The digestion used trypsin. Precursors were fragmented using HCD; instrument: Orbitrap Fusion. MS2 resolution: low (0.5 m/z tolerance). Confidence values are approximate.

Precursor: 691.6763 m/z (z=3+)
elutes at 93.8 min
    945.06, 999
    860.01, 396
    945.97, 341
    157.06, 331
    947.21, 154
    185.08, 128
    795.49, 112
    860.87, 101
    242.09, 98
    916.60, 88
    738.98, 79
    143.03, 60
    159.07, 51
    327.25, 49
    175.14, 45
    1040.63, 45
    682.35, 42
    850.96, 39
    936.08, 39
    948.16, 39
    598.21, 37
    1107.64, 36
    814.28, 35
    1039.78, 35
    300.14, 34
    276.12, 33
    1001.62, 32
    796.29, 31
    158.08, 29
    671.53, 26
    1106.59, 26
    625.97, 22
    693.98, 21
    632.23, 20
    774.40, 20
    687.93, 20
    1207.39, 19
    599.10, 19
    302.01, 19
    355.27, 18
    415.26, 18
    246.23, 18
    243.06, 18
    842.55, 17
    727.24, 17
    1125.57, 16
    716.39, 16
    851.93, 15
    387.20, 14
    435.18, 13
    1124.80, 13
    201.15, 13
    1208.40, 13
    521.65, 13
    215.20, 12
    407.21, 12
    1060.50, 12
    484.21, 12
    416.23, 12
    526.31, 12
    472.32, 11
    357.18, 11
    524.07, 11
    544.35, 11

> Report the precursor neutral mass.
2072.007 Da, calculated as (m/z − 1.00728) × 3.

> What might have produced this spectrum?
ALGIELLRFDMSEYMER
Chance of being right: 0.99

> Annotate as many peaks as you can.
y1 (175.14), y4 (598.21), y6 (814.28), y9 (1207.39), y12++ (795.49), y13++ (860.01), y14++ (916.60), y15++ (945.06), y16++ (1001.62), b2 (185.08), b3 (242.09), y13-H2O++ (850.96), y15-H2O++ (936.08), a4 (327.25), a2 or y1-H2O (157.06), y4 isotope (599.10), y9 isotope (1208.40)

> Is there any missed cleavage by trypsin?
1 altogether: after R8.

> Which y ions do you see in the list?
y1, y4, y6, y9, y12, y13, y14, y15 and y16.

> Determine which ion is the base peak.
It is y15++ at m/z 945.06: the last 15 residues (GIELLRFDMSEYMER), charge 2+.